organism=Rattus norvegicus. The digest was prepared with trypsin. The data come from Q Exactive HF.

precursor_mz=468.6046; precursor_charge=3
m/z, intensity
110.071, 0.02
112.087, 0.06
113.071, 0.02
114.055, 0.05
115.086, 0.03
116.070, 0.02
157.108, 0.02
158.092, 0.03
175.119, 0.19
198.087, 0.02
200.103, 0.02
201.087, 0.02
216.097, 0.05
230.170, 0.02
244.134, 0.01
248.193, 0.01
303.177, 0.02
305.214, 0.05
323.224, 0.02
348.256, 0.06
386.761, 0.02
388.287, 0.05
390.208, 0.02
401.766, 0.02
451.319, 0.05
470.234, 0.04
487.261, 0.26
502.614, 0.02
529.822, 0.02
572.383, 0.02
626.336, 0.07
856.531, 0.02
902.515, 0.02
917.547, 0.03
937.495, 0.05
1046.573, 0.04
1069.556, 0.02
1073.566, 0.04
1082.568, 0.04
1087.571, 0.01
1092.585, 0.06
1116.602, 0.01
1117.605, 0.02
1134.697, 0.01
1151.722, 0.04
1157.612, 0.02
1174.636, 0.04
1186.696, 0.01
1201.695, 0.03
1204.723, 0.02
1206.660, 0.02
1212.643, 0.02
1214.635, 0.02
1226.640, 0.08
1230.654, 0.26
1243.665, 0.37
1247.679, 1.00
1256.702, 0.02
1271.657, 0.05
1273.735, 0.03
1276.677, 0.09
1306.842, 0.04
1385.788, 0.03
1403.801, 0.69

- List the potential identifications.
    [Acetyl]-ASQK[TMTpro]RPSQR - 99%

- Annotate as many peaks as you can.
  * 112.087 = Imm-R-NH3
* 114.055 = b1
* 157.108 = y1-H2O
* 158.092 = y1-NH3
* 175.119 = y1
* 201.087 = b2
* 244.134 = y4^2
* 303.177 = y2
* 305.214 = whole tag
* 390.208 = y3
* 470.234 = y4-NH3
* 487.261 = y4
* 529.822 = y6-NH3^2
* 626.336 = y5-NH3
* 917.547 = b5
* 1186.696 = y7-NH3
* 1273.735 = y8-NH3
* 1403.801 = precursor

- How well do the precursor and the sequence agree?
  The mass error is -3.3 ppm, as the calculated m/z is 468.6061.